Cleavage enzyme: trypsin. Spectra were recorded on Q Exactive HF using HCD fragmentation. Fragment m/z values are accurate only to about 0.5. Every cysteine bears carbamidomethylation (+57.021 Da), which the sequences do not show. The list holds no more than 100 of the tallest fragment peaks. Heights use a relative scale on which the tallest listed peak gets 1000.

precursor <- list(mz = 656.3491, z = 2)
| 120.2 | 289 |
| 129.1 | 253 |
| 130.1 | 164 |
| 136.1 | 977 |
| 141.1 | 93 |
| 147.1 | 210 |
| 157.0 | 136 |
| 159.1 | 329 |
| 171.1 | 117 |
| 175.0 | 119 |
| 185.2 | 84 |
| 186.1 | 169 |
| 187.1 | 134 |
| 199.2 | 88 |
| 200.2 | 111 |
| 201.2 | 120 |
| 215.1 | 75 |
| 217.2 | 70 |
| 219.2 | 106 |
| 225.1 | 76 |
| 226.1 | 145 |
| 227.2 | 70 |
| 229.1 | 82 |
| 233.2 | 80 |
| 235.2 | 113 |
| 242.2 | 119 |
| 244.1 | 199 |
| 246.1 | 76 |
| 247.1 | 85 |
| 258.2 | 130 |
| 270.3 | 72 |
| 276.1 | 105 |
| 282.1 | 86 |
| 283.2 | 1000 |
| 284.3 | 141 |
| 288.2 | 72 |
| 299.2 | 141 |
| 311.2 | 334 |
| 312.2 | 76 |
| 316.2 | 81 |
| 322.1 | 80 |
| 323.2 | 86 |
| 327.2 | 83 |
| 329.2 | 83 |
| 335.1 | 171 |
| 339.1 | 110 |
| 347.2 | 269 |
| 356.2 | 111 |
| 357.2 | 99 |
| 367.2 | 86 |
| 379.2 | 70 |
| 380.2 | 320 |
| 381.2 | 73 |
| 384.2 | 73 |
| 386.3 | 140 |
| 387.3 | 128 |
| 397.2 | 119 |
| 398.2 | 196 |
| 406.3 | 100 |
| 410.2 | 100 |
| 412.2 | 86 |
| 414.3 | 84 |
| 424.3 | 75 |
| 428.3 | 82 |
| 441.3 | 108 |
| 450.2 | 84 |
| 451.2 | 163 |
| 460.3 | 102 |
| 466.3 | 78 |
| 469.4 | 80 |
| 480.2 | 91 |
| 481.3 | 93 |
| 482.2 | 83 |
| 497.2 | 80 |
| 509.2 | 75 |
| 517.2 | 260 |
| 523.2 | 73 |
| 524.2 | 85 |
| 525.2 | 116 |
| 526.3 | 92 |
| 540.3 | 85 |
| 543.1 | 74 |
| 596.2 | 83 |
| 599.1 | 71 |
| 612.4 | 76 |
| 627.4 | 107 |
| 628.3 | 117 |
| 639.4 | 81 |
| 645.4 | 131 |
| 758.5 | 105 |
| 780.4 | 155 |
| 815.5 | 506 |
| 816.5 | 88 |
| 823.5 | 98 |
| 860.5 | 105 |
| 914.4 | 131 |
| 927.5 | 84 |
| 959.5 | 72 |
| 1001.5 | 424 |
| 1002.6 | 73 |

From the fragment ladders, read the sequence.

For the precursor at m/z 656.3491 in charge state 2+, the neutral mass is 1310.684 Da.

y ions: C-terminus first, starting mass water plus a proton (19.018):
y1 147.1: +128.1 = K/Q
y2 276.1: +129.0 = E
y3 347.2: +71.1 = A
y4 460.3: +113.1 = L/I
y5 517.2: +56.9 = G
y6 645.4: +128.2 = K/Q
y7 758.5: +113.1 = L/I
y8 815.5: +57.0 = G
y9 914.4: +98.9 = V
y10 1001.5: +87.1 = S
Step from the final y ion to the whole peptide (MH+): 310.2 = a gap consistent with F + Y, or M(+15.99) + Y

Reading the b ions from the N-terminus, with a proton (1.007) as the start:
b2 311.2: +310.2 = a gap consistent with F + Y, or M(+15.99) + Y
b3 398.2: +87.0 = S
b4 497.2: +99.0 = V

From these steps alone: <310.2>SVGL(K/Q)GLAE(K/Q). L is written for L/I.

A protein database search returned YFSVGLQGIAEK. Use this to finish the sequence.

310.2 = YF (calculated 310.132)
Peptide mass: 1310.687 Da (calculated).

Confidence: almost certain, 99%
Labelled peaks: a(2) = 283.2; y(8) = 815.5; y(10) = 1001.5; b(2) = 311.2; b(3)-H2O = 380.2; immonium F = 120.2; y(3) = 347.2; y(5) = 517.2; y(1)-H2O = 129.1; y(1) = 147.1; b(3) = 398.2; y(9) = 914.4; y(6) = 645.4; y(2)-H2O = 258.2; y(6)-NH3 = 628.3; y(6)-H2O = 627.4; y(2) = 276.1; y(7) = 758.5; y(4) = 460.3; y(8) iso1 = 816.5; y(6)++ = 323.2; y(3)-H2O = 329.2; b(4) = 497.2; y(10) iso1 = 1002.6